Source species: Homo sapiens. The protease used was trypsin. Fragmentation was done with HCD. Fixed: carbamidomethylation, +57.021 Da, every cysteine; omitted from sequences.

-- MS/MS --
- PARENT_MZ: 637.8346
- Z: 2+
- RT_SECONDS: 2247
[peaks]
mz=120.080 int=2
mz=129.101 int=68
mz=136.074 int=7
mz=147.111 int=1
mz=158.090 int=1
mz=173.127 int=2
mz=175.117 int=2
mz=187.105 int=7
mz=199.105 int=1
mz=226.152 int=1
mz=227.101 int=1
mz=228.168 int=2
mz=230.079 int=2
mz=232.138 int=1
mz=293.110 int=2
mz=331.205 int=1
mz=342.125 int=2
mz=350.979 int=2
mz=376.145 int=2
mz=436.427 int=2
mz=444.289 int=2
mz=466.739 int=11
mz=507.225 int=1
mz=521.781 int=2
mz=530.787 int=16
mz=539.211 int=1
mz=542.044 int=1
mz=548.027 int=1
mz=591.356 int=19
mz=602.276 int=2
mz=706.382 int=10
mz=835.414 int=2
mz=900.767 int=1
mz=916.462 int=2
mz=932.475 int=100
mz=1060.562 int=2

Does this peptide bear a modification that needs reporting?
Yes. Present: deamidation on N6.

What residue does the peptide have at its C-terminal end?
Arginine, i.e. R.

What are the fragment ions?
120.080	Imm-F
158.090	y1-NH3
175.117	y1
187.105	a2
199.105	internal PE-CO
226.152	internal KP
227.101	internal PE
228.168	internal VK
232.138	y2
331.205	y3
342.125	internal PEN[Deamidated]
444.289	y4
466.739	y8++
521.781	y9-H2O++
530.787	y9++
591.356	y5
602.276	internal PEN[Deamidated]FL
706.382	y6
835.414	y7
932.475	y8
1060.562	y9

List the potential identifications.
DVKPEN[Deamidated]FLVGR
Certainty: very strong, 99%

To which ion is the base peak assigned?
The annotation at m/z 932.475 is y8, which stands for the last 8 residues (PENFLVGR), charge 1+.

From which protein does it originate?
Casein kinase I isoform gamma-2 (CSNK1G2, P78368), residues 165 to 175.